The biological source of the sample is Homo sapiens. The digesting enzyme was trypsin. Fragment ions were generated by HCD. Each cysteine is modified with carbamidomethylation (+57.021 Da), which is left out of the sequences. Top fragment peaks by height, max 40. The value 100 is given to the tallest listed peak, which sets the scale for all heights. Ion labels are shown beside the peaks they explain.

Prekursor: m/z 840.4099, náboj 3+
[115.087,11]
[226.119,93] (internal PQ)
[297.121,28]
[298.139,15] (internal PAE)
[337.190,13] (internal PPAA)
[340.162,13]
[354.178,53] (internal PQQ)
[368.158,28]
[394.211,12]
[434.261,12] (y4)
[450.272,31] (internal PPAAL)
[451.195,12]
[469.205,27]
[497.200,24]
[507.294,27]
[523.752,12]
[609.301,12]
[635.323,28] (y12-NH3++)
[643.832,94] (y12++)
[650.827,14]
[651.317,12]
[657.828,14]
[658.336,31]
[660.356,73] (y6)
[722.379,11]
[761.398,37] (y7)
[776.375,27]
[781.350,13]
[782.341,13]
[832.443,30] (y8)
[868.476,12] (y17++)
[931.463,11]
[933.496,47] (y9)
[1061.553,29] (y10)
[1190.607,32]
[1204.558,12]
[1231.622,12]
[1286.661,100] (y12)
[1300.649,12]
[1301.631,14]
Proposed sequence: [Carbamyl]-GGGPAEGSAGPPAALPQQTATPETSVK - very likely, 90%
Modifications: carbamylation on the N-terminus
Monoisotopic mass: 2518.2300 Da
Protein: Myosin light chain kinase 2, skeletal/cardiac muscle (MYLK2, Q9H1R3)
Protein positions: 83-109
Organism: Homo sapiens
Observed mass: 2518.208 Da
Residues whose order the peaks leave open: G1-G10, P11-L15, P16-Q17, P22-E23, T24-K27